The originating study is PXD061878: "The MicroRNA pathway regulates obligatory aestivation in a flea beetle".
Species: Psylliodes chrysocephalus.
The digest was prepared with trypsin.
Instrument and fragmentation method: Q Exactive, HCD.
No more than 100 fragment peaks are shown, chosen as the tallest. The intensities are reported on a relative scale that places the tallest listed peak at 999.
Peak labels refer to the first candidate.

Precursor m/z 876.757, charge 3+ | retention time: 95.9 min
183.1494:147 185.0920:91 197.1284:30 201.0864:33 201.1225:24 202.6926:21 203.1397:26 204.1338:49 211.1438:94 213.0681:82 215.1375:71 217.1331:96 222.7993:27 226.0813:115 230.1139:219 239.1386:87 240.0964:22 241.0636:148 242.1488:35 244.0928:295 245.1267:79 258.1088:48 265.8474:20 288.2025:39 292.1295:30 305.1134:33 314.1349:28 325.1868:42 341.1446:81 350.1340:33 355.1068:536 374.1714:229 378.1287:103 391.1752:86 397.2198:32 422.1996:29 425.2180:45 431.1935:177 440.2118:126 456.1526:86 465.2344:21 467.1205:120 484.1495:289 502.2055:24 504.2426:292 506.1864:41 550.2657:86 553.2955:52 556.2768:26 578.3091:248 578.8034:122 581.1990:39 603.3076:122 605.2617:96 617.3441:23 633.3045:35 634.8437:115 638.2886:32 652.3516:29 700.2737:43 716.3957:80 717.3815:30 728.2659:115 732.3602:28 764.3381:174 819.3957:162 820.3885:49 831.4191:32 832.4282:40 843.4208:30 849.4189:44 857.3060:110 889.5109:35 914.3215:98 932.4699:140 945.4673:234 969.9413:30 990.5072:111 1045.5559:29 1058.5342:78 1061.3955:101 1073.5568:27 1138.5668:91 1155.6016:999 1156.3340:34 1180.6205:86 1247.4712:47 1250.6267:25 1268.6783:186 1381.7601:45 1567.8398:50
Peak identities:
204.13,y2 +GK
504.24,y5 +GNE
603.31,y6 +V
716.40,y7 +L
831.42,y8 +D
945.47,y9 +N
1058.53,y10 +I
1155.60,y11 +P
578.31,y11++
1268.68,y12 +L
634.84,y12++
1381.76,y13 +I
1567.84,y14 +W
241.06,b2 +C(pyrocam)P
355.11,b3 +N
484.15,b4 +E
581.20,b5 +P
728.27,b6 +F
857.31,b7 +E
914.32,b8 +G
1061.40,b9 +F
1247.47,b10 +W
1138.57,y11-NH3
467.12,b4-NH3
213.07,a2
456.15,a4
700.27,a6
183.15,internal-LP-CO
211.14,internal-LP
217.13,internal-PF-CO
226.08,internal-NE-H2O
244.09,internal-NE
245.13,internal-PF
325.19,internal-PIN
341.14,internal-PNE
374.17,internal-EPF
391.18,internal-GFW
431.19,internal-PFEG
440.21,internal-PIND
553.30,internal-PINDL
764.34,internal-PFEGFW
Hits:
1. C(pyrocam)PNEPFEGFWILPINDLVGNEGK (confidence 75%)
2. other (confidence 25%)
Neutral mass: 2627.249 Da